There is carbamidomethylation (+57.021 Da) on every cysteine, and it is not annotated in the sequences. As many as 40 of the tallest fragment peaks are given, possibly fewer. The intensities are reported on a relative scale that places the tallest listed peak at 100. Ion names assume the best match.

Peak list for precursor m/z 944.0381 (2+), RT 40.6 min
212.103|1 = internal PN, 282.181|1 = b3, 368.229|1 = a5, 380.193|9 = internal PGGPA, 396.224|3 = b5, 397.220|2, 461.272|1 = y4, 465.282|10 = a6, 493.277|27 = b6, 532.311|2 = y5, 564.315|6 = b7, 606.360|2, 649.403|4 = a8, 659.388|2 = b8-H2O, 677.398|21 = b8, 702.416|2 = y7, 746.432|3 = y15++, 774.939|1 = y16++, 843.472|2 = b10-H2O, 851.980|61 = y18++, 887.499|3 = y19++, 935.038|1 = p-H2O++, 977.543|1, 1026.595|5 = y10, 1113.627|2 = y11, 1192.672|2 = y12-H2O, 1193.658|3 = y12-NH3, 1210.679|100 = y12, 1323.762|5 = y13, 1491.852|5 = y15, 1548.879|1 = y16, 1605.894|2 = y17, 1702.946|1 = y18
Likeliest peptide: LAPGGPAIPSPNLGLANLSK (secure, 99%)
Mods: none; Formula: C85H143N23O25; Error: -0.5 ppm; Explained intensity: 98%; Cleavages seen: 13 of 19; Source protein: Menaquinol-cytochrome c reductase cytochrome c subunit (qcrC, A0A0D8FWD7); Residues: 153-172; Protein's organism: Ferrimicrobium acidiphilum; Stretches of unproven order: P11-L13, G14-L15, N17-K20

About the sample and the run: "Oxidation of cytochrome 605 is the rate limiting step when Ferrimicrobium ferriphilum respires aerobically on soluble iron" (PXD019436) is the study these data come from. Organism(s): Ferrimicrobium acidiphilum DSM 19497. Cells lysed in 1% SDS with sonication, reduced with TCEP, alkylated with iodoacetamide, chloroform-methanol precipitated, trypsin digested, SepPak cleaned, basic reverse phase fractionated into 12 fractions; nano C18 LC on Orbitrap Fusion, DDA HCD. Sample details: strain: DSM 19497; material: cells. The protease used was trypsin. The instrument was Orbitrap Fusion, and the fragmentation method was HCD.